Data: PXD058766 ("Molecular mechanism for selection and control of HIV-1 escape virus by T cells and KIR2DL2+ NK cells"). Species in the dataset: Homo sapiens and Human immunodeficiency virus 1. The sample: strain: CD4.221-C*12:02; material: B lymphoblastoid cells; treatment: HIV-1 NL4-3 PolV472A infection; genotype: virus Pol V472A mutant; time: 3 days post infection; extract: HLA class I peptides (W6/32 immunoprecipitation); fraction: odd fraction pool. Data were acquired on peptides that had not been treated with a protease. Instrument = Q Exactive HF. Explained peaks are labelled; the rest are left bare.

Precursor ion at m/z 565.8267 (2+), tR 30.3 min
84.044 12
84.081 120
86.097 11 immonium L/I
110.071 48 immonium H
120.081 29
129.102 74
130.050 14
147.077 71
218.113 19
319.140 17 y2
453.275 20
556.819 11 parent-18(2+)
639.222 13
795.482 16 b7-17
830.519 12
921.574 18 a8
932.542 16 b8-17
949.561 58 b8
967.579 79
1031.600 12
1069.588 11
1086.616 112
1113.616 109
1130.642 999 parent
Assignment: TARRLLTHY, 90%
Mods: none; Calculated monoisotopic mass: 1129.6356 Da; Precursor mass error: +2.8 ppm; Explained intensity: 63%; Backbone bonds with an ion: 2 of 8; Protein's organism: Homo sapiens; Precursor neutral mass: 1129.639 Da; Order not shown by the fragments: T1-T7